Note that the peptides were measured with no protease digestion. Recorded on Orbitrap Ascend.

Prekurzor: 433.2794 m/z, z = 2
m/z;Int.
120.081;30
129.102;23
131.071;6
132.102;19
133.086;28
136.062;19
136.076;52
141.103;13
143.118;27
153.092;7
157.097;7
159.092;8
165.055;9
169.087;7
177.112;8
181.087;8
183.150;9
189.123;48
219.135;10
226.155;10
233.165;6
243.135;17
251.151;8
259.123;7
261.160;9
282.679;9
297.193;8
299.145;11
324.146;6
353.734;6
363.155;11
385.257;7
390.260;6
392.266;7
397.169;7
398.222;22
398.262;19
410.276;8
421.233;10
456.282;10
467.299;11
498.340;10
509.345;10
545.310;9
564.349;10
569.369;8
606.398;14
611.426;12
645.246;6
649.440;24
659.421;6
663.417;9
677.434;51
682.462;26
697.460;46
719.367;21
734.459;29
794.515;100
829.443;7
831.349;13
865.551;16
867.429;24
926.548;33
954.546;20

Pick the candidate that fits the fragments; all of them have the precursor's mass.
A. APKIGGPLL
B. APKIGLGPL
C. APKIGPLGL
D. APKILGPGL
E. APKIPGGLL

C - APKIGPLGL.

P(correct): 0.99
Peak labels:
132.102 → y1
141.103 → a2
189.123 → y2
282.679 → b6^2
297.193 → b3
392.266 → b4-H2O
410.276 → b4
456.282 → y5
467.299 → b5
564.349 → b6
569.369 → y6
606.398 → int. PKIGPL
649.440 → a7
659.421 → b7-H2O
677.434 → b7
697.460 → y7
734.459 → b8
794.515 → y8
865.551 → precursor